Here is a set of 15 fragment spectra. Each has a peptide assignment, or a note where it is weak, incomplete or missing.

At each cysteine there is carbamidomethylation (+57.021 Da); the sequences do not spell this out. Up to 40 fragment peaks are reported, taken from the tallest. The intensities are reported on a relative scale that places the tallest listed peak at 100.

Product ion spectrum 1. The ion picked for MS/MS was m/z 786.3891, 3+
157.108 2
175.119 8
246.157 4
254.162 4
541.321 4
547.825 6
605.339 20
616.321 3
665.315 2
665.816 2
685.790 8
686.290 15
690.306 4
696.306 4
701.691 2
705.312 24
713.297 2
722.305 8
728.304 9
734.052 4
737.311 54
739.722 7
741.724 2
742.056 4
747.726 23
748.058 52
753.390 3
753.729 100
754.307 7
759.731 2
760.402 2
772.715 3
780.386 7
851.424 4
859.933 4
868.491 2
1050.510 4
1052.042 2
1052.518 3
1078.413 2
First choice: unknown
Precursor neutral mass: 2356.145 Da

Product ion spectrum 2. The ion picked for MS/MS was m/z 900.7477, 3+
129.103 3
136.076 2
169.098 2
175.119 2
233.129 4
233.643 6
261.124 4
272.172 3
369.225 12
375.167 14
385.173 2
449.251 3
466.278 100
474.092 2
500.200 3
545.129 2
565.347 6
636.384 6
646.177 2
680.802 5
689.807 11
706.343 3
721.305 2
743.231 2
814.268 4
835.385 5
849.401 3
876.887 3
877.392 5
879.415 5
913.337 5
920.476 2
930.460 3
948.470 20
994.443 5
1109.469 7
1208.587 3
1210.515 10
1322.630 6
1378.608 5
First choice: VKEEGYELPYNPATDDY[+79.9663]AVPPPR
Confidence: 99%
Other candidates: none found
Share of listed intensity explained: 93%
Backbone bonds with an ion: 15 of 22
Precursor neutral mass: 2699.221 Da
Fragment ions:
129.103 3 n/a
136.076 2 immonium Y
169.098 2 internal PA
175.119 2 y1
233.129 4 internal PY-CO
233.643 6 y4²⁺
261.124 4 internal PY
272.172 3 y2
369.225 12 y3
375.167 14 internal PYN
385.173 2 internal PATD
449.251 3 y4-NH3
466.278 100 y4
474.092 2 internal DDY[+79.9663]
500.200 3 internal PATDD
545.129 2 internal DDY[+79.9663]A
565.347 6 y5
636.384 6 y6
646.177 2 n/a
680.802 5 y12-H2O²⁺
689.807 11 y12²⁺
706.343 3 b6
721.305 2 n/a
743.231 2 internal PATDDY[+79.9663]
814.268 4 n/a
835.385 5 b7
849.401 3 n/a
876.887 3 y15²⁺
877.392 5 y15²⁺ M+1
879.415 5 y7
913.337 5 n/a
920.476 2 a8
930.460 3 b8-H2O
948.470 20 b8
994.443 5 y8
1109.469 7 y9
1208.587 3 b10
1210.515 10 y10
1322.630 6 b11
1378.608 5 y12

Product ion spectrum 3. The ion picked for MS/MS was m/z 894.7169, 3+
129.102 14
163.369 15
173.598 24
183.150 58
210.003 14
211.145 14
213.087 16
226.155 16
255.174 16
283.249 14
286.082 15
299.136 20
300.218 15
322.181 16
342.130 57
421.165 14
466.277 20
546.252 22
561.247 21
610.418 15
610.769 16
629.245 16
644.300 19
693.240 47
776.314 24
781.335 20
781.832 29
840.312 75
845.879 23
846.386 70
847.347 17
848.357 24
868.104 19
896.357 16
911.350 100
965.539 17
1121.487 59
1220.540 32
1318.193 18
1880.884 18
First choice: none found
Precursor neutral mass: 2681.129 Da

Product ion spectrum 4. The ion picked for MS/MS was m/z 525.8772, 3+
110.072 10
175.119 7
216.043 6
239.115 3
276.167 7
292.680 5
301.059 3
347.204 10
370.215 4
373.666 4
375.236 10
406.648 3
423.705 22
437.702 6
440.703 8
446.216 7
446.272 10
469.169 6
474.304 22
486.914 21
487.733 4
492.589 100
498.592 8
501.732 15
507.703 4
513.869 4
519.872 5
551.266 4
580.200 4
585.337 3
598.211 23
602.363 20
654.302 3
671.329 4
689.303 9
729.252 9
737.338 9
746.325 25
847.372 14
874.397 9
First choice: HTDDEMTGY[+79.9663]VATR
Confidence: 99%
Other candidates: none found
Share of listed intensity explained: 34%
Backbone bonds with an ion: 10 of 12
Precursor neutral mass: 1574.610 Da
Fragment ions:
110.072 10 immonium H
175.119 7 y1
216.043 6 immonium Y(ph)
239.115 3 b2
276.167 7 y2
292.680 5 n/a
301.059 3 n/a
347.204 10 y3
370.215 4 n/a
373.666 4 y6²⁺
375.236 10 n/a
406.648 3 b7-H2O²⁺
423.705 22 n/a
437.702 6 n/a
440.703 8 n/a
446.216 7 n/a
446.272 10 y4
469.169 6 b4
474.304 22 n/a
486.914 21 n/a
487.733 4 n/a
492.589 100 n/a
498.592 8 n/a
501.732 15 n/a
507.703 4 n/a
513.869 4 n/a
519.872 5 parent-H2O³⁺
551.266 4 n/a
580.200 4 b5-H2O
585.337 3 n/a
598.211 23 b5
602.363 20 n/a
654.302 3 n/a
671.329 4 n/a
689.303 9 y5
729.252 9 b6
737.338 9 n/a
746.325 25 y6
847.372 14 y7
874.397 9 n/a

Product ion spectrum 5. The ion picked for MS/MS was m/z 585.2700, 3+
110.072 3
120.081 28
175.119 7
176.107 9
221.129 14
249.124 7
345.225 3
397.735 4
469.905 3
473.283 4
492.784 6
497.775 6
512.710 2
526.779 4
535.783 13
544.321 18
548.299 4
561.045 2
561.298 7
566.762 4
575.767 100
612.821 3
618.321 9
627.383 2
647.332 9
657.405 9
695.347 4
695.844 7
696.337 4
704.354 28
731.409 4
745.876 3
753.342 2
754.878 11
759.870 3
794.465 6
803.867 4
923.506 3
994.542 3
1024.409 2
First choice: FTNS[+79.9663]ETAEHIAQGLR
Confidence: 98%
Other candidates: none found
Share of listed intensity explained: 48%
Backbone bonds with an ion: 12 of 14
Precursor neutral mass: 1752.788 Da
Fragment ions:
110.072 3 immonium H
120.081 28 immonium F
175.119 7 y1
176.107 9 n/a
221.129 14 a2
249.124 7 b2
345.225 3 y3
397.735 4 y7²⁺
469.905 3 n/a
473.283 4 y4
492.784 6 n/a
497.775 6 y9²⁺
512.710 2 n/a
526.779 4 n/a
535.783 13 n/a
544.321 18 y5
548.299 4 y10²⁺
561.045 2 n/a
561.298 7 n/a
566.762 4 n/a
575.767 100 n/a
612.821 3 y11²⁺
618.321 9 n/a
627.383 2 n/a
647.332 9 y12-H3PO4²⁺
657.405 9 y6
695.347 4 n/a
695.844 7 n/a
696.337 4 n/a
704.354 28 y13-H3PO4²⁺
731.409 4 n/a
745.876 3 n/a
753.342 2 y13²⁺
754.878 11 y14-H3PO4²⁺
759.870 3 n/a
794.465 6 y7
803.867 4 y14²⁺
923.506 3 y8
994.542 3 y9
1024.409 2 n/a

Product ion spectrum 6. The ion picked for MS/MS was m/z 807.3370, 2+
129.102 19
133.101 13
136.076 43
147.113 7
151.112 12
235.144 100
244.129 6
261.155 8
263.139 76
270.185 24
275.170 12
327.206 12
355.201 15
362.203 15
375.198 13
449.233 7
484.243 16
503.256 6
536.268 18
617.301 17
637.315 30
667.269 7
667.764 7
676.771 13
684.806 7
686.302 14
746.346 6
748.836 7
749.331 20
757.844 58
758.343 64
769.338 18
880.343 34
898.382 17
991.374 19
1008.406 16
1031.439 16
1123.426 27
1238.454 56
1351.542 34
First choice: YVLDDQY[+79.9663]TSSSGAK
Confidence: 99%
Other candidates: none found
Share of listed intensity explained: 58%
Backbone bonds with an ion: 11 of 13
Precursor neutral mass: 1612.659 Da
Fragment ions:
129.102 19 y1-H2O
133.101 13 n/a
136.076 43 immonium Y
147.113 7 y1
151.112 12 n/a
235.144 100 a2
244.129 6 n/a
261.155 8 n/a
263.139 76 b2
270.185 24 n/a
275.170 12 y3
327.206 12 n/a
355.201 15 n/a
362.203 15 y4
375.198 13 n/a
449.233 7 y5
484.243 16 n/a
503.256 6 n/a
536.268 18 y6
617.301 17 n/a
637.315 30 y7
667.269 7 y12-H2O²⁺
667.764 7 y12-NH3²⁺
676.771 13 n/a
684.806 7 n/a
686.302 14 n/a
746.346 6 n/a
748.836 7 n/a
749.331 20 n/a
757.844 58 n/a
758.343 64 n/a
769.338 18 n/a
880.343 34 y8
898.382 17 n/a
991.374 19 y9-NH3
1008.406 16 y9
1031.439 16 n/a
1123.426 27 y10
1238.454 56 y11
1351.542 34 y12

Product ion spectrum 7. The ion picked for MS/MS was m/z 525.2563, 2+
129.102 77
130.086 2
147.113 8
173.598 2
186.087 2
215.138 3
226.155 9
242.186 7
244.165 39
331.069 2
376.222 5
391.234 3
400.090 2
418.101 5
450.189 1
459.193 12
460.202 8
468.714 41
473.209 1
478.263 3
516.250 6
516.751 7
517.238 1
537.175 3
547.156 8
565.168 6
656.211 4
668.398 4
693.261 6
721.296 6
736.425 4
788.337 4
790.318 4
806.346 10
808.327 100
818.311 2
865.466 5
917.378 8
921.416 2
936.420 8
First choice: IKSY[+79.9663]SFPK
Confidence: 99%
Other candidates: none found
Share of listed intensity explained: 83%
Backbone bonds with an ion: 7 of 7
Precursor neutral mass: 1048.498 Da
Fragment ions:
129.102 77 y1-H2O
130.086 2 y1-NH3
147.113 8 y1
173.598 2 n/a
186.087 2 n/a
215.138 3 n/a
226.155 9 y2-H2O
242.186 7 b2
244.165 39 y2
331.069 2 internal SY[+79.9663]
376.222 5 n/a
391.234 3 y3
400.090 2 internal SY[+79.9663]S-H2O
418.101 5 internal SY[+79.9663]S
450.189 1 n/a
459.193 12 n/a
460.202 8 y7-NH3²⁺
468.714 41 y7²⁺
473.209 1 n/a
478.263 3 y4
516.250 6 parent-H2O²⁺
516.751 7 parent-H2O²⁺ M+1
517.238 1 n/a
537.175 3 n/a
547.156 8 n/a
565.168 6 internal SY[+79.9663]SF
656.211 4 n/a
668.398 4 n/a
693.261 6 n/a
721.296 6 y5
736.425 4 n/a
788.337 4 b6-H2O
790.318 4 y6-H2O
806.346 10 b6
808.327 100 y6
818.311 2 n/a
865.466 5 n/a
917.378 8 n/a
921.416 2 n/a
936.420 8 y7

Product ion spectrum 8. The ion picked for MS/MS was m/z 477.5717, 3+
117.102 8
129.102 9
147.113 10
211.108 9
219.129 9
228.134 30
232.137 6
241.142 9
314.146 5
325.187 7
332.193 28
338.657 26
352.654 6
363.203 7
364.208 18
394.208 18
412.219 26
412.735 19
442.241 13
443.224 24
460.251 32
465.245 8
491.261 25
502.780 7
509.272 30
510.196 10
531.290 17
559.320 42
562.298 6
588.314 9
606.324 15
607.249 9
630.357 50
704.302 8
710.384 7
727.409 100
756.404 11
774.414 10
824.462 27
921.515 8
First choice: VQTT[+79.9663]PPPAVQGQK
Confidence: 85%
Other candidates: VQT[+79.9663]TPPPAVQGQK [15%]
These differ only in where the modification sits.
Share of listed intensity explained: 77%
Backbone bonds with an ion: 9 of 12
Precursor neutral mass: 1429.693 Da
Fragment ions under the best match:
117.102 8 n/a
129.102 9 y1-H2O
147.113 10 y1
211.108 9 b2-NH3
219.129 9 n/a
228.134 30 b2
232.137 6 n/a
241.142 9 n/a
314.146 5 internal QGQ
325.187 7 n/a
332.193 28 y3
338.657 26 n/a
352.654 6 n/a
363.203 7 internal PPPA
364.208 18 y7²⁺
394.208 18 n/a
412.219 26 b4-H3PO4
412.735 19 y8²⁺
442.241 13 y4-H2O
443.224 24 y4-NH3
460.251 32 y4
465.245 8 n/a
491.261 25 n/a
502.780 7 y10-H3PO4²⁺
509.272 30 b5-H3PO4
510.196 10 b4
531.290 17 n/a
559.320 42 y5
562.298 6 n/a
588.314 9 n/a
606.324 15 b6-H3PO4
607.249 9 b5
630.357 50 y6
704.302 8 b6
710.384 7 y7-NH3
727.409 100 y7
756.404 11 n/a
774.414 10 b8-H3PO4
824.462 27 y8
921.515 8 y9

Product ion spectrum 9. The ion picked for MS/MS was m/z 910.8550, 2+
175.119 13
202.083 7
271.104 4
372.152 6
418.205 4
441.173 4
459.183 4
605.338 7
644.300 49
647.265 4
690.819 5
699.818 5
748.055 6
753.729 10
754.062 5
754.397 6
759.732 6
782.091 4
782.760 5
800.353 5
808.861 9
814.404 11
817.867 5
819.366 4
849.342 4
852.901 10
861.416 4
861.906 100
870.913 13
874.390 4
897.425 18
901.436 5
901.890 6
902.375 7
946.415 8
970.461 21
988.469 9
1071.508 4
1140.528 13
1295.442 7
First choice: not identified
Precursor neutral mass: 1819.695 Da

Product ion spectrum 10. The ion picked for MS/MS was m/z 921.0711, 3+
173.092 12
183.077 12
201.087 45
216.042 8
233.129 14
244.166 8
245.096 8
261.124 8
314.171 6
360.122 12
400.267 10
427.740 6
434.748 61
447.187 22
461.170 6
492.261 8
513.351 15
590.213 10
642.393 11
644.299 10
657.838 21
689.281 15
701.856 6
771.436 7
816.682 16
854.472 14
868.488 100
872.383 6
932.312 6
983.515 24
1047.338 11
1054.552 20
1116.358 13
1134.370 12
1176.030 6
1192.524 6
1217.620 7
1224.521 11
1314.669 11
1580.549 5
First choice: unknown
Precursor neutral mass: 2760.191 Da

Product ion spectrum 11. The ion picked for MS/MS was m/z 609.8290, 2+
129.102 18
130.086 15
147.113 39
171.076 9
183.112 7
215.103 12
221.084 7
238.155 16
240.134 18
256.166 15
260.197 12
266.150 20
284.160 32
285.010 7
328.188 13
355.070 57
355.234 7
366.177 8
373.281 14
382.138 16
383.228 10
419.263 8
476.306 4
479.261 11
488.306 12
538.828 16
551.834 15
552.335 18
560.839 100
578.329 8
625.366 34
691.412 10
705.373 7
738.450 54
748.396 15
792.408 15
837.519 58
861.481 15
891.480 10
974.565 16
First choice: ST[+79.9663]LVLHDLLK
Confidence: 60%
Other candidates: S[+79.9663]TLVLHDLLK [35%]
These differ only in where the modification sits.
Precursor neutral mass: 1217.643 Da
Fragment ions under the best match:
129.102 18 y1-H2O
130.086 15 y1-NH3
147.113 39 y1
171.076 9 b2-H3PO4
183.112 7 n/a
215.103 12 n/a
221.084 7 n/a
238.155 16 n/a
240.134 18 n/a
256.166 15 n/a
260.197 12 y2
266.150 20 n/a
284.160 32 b3-H3PO4
285.010 7 n/a
328.188 13 n/a
355.070 57 n/a
355.234 7 n/a
366.177 8 b6²⁺
373.281 14 y3
382.138 16 b3
383.228 10 b4-H3PO4
419.263 8 y7²⁺
476.306 4 n/a
479.261 11 internal LHDL
488.306 12 y4
538.828 16 n/a
551.834 15 n/a
552.335 18 n/a
560.839 100 parent-H3PO4²⁺
578.329 8 n/a
625.366 34 y5
691.412 10 n/a
705.373 7 n/a
738.450 54 y6
748.396 15 b7-H3PO4
792.408 15 n/a
837.519 58 y7
861.481 15 b8-H3PO4
891.480 10 n/a
974.565 16 b9-H3PO4

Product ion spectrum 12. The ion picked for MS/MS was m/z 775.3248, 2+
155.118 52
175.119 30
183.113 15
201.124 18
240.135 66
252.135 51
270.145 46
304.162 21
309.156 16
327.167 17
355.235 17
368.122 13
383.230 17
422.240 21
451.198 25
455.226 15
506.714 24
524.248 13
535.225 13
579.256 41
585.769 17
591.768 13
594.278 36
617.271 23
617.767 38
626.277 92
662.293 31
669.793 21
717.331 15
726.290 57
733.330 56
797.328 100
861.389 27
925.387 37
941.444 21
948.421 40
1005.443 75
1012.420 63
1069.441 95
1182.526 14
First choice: ISS[+79.9663]LGSQAM[+15.9949]QM[+15.9949]ER
Confidence: 95%
Other candidates: IS[+79.9663]SLGSQAM[+15.9949]QM[+15.9949]ER [5%]
These differ only in where the modification sits.
Share of listed intensity explained: 70%
Backbone bonds with an ion: 11 of 12
Precursor neutral mass: 1548.635 Da
Fragment ions under the best match:
155.118 52 n/a
175.119 30 y1
183.113 15 b2-H2O
201.124 18 b2
240.135 66 n/a
252.135 51 n/a
270.145 46 b3-H3PO4
304.162 21 y2
309.156 16 n/a
327.167 17 n/a
355.235 17 n/a
368.122 13 b3
383.230 17 b4-H3PO4
422.240 21 n/a
451.198 25 y3
455.226 15 n/a
506.714 24 y8²⁺
524.248 13 n/a
535.225 13 y9²⁺
579.256 41 y4
585.769 17 n/a
591.768 13 y10²⁺
594.278 36 n/a
617.271 23 n/a
617.767 38 n/a
626.277 92 y11-H3PO4²⁺
662.293 31 y5-CH4SO
669.793 21 y12-H3PO4²⁺
717.331 15 n/a
726.290 57 y5
733.330 56 y6-CH4SO
797.328 100 y6
861.389 27 y7-CH4SO
925.387 37 y7
941.444 21 n/a
948.421 40 y8-CH4SO
1005.443 75 y9-CH4SO
1012.420 63 y8
1069.441 95 y9
1182.526 14 y10

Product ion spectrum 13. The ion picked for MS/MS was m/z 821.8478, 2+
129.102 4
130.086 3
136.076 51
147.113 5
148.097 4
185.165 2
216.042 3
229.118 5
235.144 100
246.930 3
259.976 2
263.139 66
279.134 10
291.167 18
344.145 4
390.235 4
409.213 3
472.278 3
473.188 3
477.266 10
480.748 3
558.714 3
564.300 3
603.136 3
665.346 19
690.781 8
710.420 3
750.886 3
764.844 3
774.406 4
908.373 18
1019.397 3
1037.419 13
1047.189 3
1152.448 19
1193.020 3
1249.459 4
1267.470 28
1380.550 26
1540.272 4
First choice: YVLDDEY[+79.9663]TSSVGSK
Confidence: 99%
Other candidates: none found
Share of listed intensity explained: 89%
Backbone bonds with an ion: 11 of 13
Precursor neutral mass: 1641.681 Da
Fragment ions:
129.102 4 y1-H2O
130.086 3 y1-NH3
136.076 51 immonium Y
147.113 5 y1
148.097 4 n/a
185.165 2 n/a
216.042 3 immonium Y(ph)
229.118 5 internal LD
235.144 100 a2
246.930 3 n/a
259.976 2 n/a
263.139 66 b2
279.134 10 n/a
291.167 18 y3
344.145 4 internal LDD
390.235 4 y4
409.213 3 n/a
472.278 3 n/a
473.188 3 internal LDDE
477.266 10 y5
480.748 3 n/a
558.714 3 n/a
564.300 3 y6
603.136 3 internal DDEY[+79.9663]
665.346 19 y7
690.781 8 y12²⁺
710.420 3 n/a
750.886 3 n/a
764.844 3 n/a
774.406 4 n/a
908.373 18 y8
1019.397 3 y9-H2O
1037.419 13 y9
1047.189 3 n/a
1152.448 19 y10
1193.020 3 n/a
1249.459 4 y11-H2O
1267.470 28 y11
1380.550 26 y12
1540.272 4 n/a

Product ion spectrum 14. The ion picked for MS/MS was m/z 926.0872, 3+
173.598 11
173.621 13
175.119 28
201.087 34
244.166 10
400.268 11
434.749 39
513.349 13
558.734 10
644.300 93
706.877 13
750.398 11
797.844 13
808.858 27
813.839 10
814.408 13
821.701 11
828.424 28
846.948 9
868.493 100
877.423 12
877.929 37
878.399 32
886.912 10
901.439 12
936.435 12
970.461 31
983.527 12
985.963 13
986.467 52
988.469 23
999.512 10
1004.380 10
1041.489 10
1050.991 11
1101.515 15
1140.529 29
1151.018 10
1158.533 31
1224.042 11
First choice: unassigned
Precursor neutral mass: 2775.240 Da

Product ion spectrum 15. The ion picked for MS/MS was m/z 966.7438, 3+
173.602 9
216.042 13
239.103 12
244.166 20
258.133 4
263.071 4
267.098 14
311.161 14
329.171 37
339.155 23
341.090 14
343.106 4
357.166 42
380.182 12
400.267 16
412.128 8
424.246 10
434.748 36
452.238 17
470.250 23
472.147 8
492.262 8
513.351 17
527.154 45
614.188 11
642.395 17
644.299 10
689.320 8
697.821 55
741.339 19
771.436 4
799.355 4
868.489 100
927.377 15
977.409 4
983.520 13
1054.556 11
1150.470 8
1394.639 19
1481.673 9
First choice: none found
Precursor neutral mass: 2897.210 Da

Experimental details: Source: synthetic peptides.